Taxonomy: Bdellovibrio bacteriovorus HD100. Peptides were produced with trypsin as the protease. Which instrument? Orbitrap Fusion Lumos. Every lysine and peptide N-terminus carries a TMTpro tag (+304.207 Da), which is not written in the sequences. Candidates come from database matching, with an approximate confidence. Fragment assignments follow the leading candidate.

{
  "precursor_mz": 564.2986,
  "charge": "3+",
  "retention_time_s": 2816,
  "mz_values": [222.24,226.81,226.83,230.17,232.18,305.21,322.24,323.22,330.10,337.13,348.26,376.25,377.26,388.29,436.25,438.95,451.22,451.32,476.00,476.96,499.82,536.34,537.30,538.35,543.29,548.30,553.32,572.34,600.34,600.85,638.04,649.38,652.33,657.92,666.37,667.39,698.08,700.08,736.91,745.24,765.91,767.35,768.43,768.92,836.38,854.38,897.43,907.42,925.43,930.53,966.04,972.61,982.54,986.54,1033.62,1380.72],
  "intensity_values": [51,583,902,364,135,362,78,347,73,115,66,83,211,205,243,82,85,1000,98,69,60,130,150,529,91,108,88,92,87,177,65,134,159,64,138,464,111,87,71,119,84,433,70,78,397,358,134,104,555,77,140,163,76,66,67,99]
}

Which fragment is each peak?
451.32 y1
538.35 y2
667.39 y3
436.25 b1
537.30 b2
652.33 b3
767.35 b4
854.38 b5
925.43 b6
649.38 y3-H2O
836.38 b5-H2O
907.42 b6-H2O
897.43 a6
305.21 whole tag

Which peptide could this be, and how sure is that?
MTDDSAVESK [confident]

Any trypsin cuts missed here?
The peptide contains none.